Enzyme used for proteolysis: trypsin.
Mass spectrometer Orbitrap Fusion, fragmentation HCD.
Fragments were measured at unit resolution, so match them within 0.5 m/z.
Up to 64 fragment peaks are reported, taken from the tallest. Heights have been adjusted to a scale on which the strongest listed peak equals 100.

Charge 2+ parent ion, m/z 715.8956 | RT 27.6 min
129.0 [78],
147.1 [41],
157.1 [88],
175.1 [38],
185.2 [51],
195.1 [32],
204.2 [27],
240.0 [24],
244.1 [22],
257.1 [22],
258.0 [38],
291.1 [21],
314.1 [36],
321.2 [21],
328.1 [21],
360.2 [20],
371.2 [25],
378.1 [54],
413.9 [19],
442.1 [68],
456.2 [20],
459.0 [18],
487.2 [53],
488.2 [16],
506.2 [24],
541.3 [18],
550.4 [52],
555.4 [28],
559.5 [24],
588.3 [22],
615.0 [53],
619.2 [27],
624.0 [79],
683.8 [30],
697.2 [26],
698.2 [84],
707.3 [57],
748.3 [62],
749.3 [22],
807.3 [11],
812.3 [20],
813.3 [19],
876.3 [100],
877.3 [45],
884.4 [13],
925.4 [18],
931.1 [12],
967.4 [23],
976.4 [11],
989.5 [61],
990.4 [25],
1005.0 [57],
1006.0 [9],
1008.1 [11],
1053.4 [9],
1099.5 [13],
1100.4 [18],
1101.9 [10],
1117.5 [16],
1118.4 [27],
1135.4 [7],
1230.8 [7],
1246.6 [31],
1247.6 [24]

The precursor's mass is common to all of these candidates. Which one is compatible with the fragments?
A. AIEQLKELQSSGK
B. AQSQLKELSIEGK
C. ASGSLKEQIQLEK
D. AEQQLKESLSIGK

The answer is A, AIEQLKELQSSGK. Matched b and y ions per candidate: 21 for A, 2 for B, 1 for C and 6 for D.

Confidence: 99%
Marked peaks:
y8: 876.3
a2: 157.1
y11(2+): 624.0
y1-H2O: 129.0
b4: 442.1
y7: 748.3
y9: 989.5
y4: 378.1
b2: 185.2
y8 isotope: 877.3
y1: 147.1
b3: 314.1
y11: 1246.6
y6: 619.2
y2: 204.2
y9 isotope: 990.4
y11 isotope: 1247.6
y5: 506.2
y10(2+): 559.5
y7 isotope: 749.3
y3: 291.1
b7: 812.3
y4-H2O: 360.2
b8: 925.4
y10: 1117.5
y10-H2O: 1099.5